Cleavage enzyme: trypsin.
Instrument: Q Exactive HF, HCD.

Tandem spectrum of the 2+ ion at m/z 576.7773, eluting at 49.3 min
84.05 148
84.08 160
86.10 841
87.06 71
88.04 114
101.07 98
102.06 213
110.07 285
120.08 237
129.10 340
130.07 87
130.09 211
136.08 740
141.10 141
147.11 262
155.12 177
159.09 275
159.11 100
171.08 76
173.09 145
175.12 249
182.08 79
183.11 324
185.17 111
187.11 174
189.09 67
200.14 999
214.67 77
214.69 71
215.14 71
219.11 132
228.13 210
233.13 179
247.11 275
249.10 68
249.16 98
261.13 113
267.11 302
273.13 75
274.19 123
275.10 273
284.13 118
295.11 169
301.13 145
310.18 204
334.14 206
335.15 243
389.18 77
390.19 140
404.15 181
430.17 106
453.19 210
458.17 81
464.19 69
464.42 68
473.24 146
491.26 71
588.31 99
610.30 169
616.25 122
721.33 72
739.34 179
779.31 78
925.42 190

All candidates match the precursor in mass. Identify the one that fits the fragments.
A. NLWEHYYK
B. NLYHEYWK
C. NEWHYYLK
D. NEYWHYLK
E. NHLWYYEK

Candidate A: NLWEHYYK. Matches among the b and y ions: 7 for A, 3 for B, 2 for C, 1 for D and 1 for E.

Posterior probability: 0.99
Peak labels:
84.05	imm(E-H2O)
84.08	imm(K-NH3)
86.10	imm(L/I)
87.06	a1
102.06	imm(E)
110.07	imm(H)
129.10	y1-H2O
130.09	y1-NH3
136.08	imm(Y)
147.11	y1
159.09	imm(W)
200.14	a2
228.13	b2
273.13	internal HY-CO
301.13	internal HY
310.18	y2
430.17	internal EHY
453.19	internal WEH
473.24	y3
610.30	y4
616.25	internal WEHY
721.33	y5-H2O
739.34	y5
925.42	y6